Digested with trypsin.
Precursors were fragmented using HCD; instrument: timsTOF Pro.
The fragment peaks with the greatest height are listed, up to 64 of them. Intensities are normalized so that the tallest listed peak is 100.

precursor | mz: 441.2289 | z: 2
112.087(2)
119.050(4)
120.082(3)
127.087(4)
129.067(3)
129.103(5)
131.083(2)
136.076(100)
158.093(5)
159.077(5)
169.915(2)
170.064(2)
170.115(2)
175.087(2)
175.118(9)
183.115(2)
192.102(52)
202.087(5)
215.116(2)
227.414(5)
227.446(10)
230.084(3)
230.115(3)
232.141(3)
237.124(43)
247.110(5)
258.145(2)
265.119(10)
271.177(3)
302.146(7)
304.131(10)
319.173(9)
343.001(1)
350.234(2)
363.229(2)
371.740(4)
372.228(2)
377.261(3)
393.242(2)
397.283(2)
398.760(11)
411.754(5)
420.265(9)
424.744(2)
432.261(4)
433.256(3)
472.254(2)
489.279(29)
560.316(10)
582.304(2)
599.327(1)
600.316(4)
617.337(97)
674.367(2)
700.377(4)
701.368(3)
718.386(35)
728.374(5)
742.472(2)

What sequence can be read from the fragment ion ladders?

The precursor ion at m/z 441.2289 carries charge 2+, so its neutral mass is 880.443 Da.

Series: y; read from: C-terminus; start: water plus a proton (19.018):
y1 175.118: +156.100 = R
y2 232.141: +57.023 = G
y3 319.173: +87.032 = S
y4 432.261: +113.088 = L/I
y5 489.279: +57.018 = G
y6 560.316: +71.037 = A
y7 617.337: +57.021 = G
y8 718.386: +101.049 = T
Step from the final y ion to the whole peptide (MH+): 163.06 = Y

Result: YTGAGLSGR, 880.440 Da (calculated). Caveat: nothing in these steps tells L from I.

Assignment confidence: 0.99
Ion assignments:
136.08: immonium Y
617.34: y7
237.12: a2
718.39: y8
489.28: y5
265.12: b2
560.32: y6
304.13: b3-H2O
175.12: y1
319.17: y3
302.15: y3-NH3
158.09: y1-NH3
159.08: int. TG
247.11: b2-H2O
600.32: y7-NH3
432.26: y4
700.38: y8-H2O
129.07: int. GA
232.14: y2
230.12: int. TGA
131.08: int. TG-CO
112.09: immonium R-NH3
472.25: y5-NH3
215.12: y2-NH3
258.15: int. GLS
599.33: y7-H2O